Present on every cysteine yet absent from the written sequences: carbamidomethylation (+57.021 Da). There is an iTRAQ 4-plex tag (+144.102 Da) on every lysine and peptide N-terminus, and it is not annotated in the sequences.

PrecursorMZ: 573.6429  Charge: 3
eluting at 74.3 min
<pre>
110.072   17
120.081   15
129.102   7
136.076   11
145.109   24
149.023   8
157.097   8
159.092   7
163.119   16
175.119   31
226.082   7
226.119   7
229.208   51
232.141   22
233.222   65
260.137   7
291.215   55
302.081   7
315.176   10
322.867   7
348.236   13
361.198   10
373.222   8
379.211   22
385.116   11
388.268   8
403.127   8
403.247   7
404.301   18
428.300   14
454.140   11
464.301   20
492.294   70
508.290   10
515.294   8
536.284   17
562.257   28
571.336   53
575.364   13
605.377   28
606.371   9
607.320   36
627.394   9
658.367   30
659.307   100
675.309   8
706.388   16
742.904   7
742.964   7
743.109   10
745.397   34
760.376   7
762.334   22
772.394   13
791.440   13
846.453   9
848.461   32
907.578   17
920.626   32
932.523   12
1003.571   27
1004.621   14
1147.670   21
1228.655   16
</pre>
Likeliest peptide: SFLIADGVLPSNEGR
Reliability: 99%
Alternatives: -
PTMs: only the fixed ones | Elemental formula: C73[13C]3H123N20[15N]O24 | Cleavages seen: 10 of 14 | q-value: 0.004 | From protein: Alanine--tRNA ligase (alaS, Q5F7C4) | Location: 291-305 | Cleavage: one end was not made by the enzyme
Peak labels:
* 175.119 = y(1)
* 562.257 = y(5)
* 659.307 = y(6)
* 772.394 = y(7)
* 232.141 = b(1)
* 379.211 = b(2)
* 492.294 = b(3)
* 605.377 = b(4)
* 791.440 = b(6)
* 848.461 = b(7)
* 361.198 = b(2)-H2O
* 464.301 = a(3)
* 120.081 = immonium F
* 145.109 = intact tag

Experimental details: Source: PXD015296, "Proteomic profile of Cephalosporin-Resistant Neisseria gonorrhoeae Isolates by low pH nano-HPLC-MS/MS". The origin of the sample is Neisseria gonorrhoeae. The study compares the whole-cell proteomes of three extended-spectrum cephalosporin-resistant Neisseria gonorrhoeae clinical isolates with the susceptible reference strain ATCC 49226 to explore resistance mechanisms. All four strains were labelled with iTRAQ 4plex, mixed, and fractionated by high-pH reversed-phase chromatography before low-pH nano-LC-MS/MS. Sample conditions: material: cells; medium: GC agar; time: 20 h growth; extract: whole-cell lysate, tryptic peptides; itraq channels: reference strain ATCC 49226 (114) and three cephalosporin-resistant clinical isolates (115, 116, 117). The digesting enzyme was trypsin. Mass spectrometer used: Q Exactive.